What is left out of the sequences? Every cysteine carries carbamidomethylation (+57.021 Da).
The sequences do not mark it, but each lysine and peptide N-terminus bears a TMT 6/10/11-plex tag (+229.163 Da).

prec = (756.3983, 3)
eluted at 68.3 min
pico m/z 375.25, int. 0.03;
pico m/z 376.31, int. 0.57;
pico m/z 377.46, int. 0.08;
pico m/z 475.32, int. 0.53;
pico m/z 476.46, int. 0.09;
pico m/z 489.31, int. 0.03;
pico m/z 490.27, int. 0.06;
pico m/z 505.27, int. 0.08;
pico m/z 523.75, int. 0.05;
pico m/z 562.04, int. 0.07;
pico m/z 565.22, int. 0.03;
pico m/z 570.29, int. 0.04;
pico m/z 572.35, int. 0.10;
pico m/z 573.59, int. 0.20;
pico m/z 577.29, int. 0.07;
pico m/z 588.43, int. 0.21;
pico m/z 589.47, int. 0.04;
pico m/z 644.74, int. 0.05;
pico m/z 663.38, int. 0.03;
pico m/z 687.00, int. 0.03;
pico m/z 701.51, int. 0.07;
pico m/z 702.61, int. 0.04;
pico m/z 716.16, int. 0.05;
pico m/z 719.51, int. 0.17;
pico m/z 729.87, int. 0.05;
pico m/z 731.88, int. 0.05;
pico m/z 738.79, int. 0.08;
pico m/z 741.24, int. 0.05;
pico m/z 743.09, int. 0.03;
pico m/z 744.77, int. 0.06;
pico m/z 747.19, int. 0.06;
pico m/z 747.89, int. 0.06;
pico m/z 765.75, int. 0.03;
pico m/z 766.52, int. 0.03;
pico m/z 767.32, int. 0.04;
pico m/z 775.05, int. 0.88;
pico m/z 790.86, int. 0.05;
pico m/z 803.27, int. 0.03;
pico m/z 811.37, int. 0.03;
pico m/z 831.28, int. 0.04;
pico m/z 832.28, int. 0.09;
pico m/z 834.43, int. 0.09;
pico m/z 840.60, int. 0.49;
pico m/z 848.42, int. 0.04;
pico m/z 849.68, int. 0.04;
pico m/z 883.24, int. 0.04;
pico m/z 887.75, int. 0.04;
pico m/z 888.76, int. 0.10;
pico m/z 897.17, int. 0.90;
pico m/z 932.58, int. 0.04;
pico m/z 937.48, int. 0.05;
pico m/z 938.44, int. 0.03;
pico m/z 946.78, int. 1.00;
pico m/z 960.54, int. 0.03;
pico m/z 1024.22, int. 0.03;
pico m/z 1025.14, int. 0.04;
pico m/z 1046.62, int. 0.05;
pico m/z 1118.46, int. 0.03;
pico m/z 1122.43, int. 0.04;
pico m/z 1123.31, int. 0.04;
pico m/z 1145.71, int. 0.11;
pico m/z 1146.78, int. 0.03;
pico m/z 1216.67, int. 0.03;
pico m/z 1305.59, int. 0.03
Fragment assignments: b14++ 946.78; b13++ 897.17; b11++ 775.05; y1 376.31; y2 475.32; b12++ 840.60; y3 588.43; b8++ 573.59; y4 719.51; b8 1145.71; y2 isotope 476.46; y1 isotope 377.46; b3 577.29; y7++ 562.04; b2 490.27; b7 1046.62; b6 932.58; y3 isotope 589.47; y5 848.42; b9 1305.59; b8 isotope 1146.78
Shortlist: {"FLSPEENVCNEMLVK": "99%"}
Elemental formula: C94[13C]8H165N21[15N]2O30S2
Theoretical neutral mass: 2266.1743 Da
Precursor mass error: -0.6 ppm
Order taken from the database: F1-L2, P4-E6

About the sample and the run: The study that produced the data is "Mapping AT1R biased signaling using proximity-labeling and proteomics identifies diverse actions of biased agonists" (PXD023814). Organism(s): Homo sapiens. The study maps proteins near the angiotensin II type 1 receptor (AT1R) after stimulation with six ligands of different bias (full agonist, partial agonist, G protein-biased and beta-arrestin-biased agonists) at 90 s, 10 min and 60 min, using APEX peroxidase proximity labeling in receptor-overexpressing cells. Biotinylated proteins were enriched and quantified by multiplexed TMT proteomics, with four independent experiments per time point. Experimental condition: material: cells (streptavidin-enriched proximity-labeled proteins); genotype: doxycycline-inducible AT1R-APEX overexpression; extract: biotin-streptavidin enrichment; method: TMT multiplexed labeling, Orbitrap. The sample was digested using trypsin. Fragment ions were generated by CID. Fragment masses are of low resolution, good to about 0.5 m/z.